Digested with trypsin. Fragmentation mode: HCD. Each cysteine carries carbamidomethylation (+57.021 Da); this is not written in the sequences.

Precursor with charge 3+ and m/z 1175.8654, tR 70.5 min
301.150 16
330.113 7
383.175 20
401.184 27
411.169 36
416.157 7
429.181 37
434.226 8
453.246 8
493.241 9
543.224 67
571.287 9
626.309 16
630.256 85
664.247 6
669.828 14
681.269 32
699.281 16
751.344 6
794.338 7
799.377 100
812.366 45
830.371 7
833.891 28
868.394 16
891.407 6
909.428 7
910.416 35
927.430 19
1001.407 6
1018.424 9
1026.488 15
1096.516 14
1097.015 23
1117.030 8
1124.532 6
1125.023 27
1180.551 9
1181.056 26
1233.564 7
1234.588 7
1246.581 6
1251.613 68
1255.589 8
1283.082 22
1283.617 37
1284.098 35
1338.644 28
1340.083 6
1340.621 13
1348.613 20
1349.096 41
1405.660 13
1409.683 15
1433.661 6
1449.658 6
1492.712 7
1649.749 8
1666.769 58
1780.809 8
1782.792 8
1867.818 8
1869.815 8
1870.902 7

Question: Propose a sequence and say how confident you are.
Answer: {"[-17.0265]-QMSVNSSIMGMQGPNLSNPCASPQVQPMHSEAK": "99%"}

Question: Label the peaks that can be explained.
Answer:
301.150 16 int SVN
330.113 7 b3
383.175 20 unassigned
401.184 27 a4
411.169 36 b4-H2O
416.157 7 int PCAS
429.181 37 b4
434.226 8 y4
453.246 8 int PQVQ
493.241 9 unassigned
543.224 67 b5
571.287 9 y5
626.309 16 y11 2+
630.256 85 b6
664.247 6 unassigned
669.828 14 y12 2+
681.269 32 unassigned
699.281 16 b7-H2O
751.344 6 unassigned
794.338 7 unassigned
799.377 100 y7
812.366 45 b8-H2O
830.371 7 b8
833.891 28 y15 2+
868.394 16 unassigned
891.407 6 unassigned
909.428 7 y8-H2O
910.416 35 y8-NH3
927.430 19 y8
1001.407 6 b10-NH3
1018.424 9 b10
1026.488 15 y9
1096.516 14 y20 2+
1097.015 23 y20 2+ isotope
1117.030 8 unassigned
1124.532 6 unassigned
1125.023 27 y21 2+
1180.551 9 y22-NH3 2+
1181.056 26 unassigned
1233.564 7 unassigned
1234.588 7 y11-NH3
1246.581 6 unassigned
1251.613 68 y11
1255.589 8 unassigned
1283.082 22 y24 2+
1283.617 37 unassigned
1284.098 35 unassigned
1338.644 28 y12
1340.083 6 y25-NH3 2+
1340.621 13 unassigned
1348.613 20 y25 2+
1349.096 41 unassigned
1405.660 13 unassigned
1409.683 15 y13
1433.661 6 unassigned
1449.658 6 unassigned
1492.712 7 unassigned
1649.749 8 y15-NH3
1666.769 58 y15
1780.809 8 y16
1782.792 8 unassigned
1867.818 8 y17
1869.815 8 unassigned
1870.902 7 unassigned

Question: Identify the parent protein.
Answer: Cyclic AMP-responsive element-binding protein 5 (CREB5, Q02930), residues 201 to 233.